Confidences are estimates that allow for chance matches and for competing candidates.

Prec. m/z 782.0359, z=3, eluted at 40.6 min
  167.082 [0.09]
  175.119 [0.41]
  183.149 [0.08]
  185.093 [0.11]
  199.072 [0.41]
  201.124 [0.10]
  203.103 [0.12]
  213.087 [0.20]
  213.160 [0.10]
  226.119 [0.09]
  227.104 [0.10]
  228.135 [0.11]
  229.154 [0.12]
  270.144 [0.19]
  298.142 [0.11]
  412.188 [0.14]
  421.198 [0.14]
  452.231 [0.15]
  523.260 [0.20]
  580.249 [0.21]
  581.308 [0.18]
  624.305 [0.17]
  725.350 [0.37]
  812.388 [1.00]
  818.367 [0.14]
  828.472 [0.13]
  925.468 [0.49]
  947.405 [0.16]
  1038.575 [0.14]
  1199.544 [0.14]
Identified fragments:
- y1 +R, 175.119
- y3 +NY, 452.231
- y4 +A, 523.260
- y5 +T, 624.305
- y6 +T, 725.350
- y7 +S, 812.388
- y8 +I, 925.468
- y9 +L, 1038.575
- b2 +(+26.02)-DG, 199.072
- b3 +V, 298.142
- b4 +N, 412.188
- b7 +KDY, 818.367
- b8 +E, 947.405
- b10-H2O^2+, 580.249
- a3, 270.144
- int TT-H2O, 185.093
- int IS, 201.124
- int TT, 203.103
Likeliest peptide: (+26.02)-DGVNKDYEETELISTTANYR
Chance of being right: 0.90
Mods: an acetaldehyde adduct on the N-terminus
Error: -0.3 ppm
Cleavages seen: 13 of 19
Organism: Homo sapiens
Observed mass: 2343.086 Da
Stretches of unproven order: D1-G2, K5-Y7, E9-E11, N18-Y19

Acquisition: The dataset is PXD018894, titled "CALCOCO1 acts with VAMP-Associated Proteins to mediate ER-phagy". The sample derives from Homo sapiens. Sample conditions: strain: Flp-In T-REx HEK293; material: cell lysate; genotype: stable expression of EGFP-CALCOCO1; treatment: bait: EGFP-CALCOCO1; extract: GFP immunoprecipitate. enzyme=trypsin. The peptide ions were fragmented by HCD; the mass spectrometer was Q Exactive.